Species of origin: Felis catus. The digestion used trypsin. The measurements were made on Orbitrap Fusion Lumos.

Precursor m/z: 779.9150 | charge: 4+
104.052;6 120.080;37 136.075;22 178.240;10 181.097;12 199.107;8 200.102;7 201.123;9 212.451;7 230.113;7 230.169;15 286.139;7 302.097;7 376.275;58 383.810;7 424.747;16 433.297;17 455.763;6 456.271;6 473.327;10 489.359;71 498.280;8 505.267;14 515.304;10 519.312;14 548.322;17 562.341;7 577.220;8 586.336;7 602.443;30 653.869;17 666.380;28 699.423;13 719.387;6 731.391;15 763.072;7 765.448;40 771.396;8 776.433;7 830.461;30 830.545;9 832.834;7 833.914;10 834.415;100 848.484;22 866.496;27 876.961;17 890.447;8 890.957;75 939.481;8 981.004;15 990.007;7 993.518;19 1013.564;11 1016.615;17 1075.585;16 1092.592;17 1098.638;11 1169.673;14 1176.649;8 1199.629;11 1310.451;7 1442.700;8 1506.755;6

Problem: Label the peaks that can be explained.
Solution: 489.359 is y2, 376.275 is y1, 765.448 is b5, 120.080 is immonium F, 602.443 is y3, 666.380 is b4, 866.496 is b6, 848.484 is b6-H2O, 1016.615 is y7, 230.169 is tag ion, 519.312 is b3, 1013.564 is b7, 1199.629 is b9, 1176.649 is y8, 302.097 is ADD internal

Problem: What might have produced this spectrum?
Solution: (+229.16)-AFAFVTFADDQVAQSLC(+57.02)GEDLIIK(+229.16)
P(correct): 99%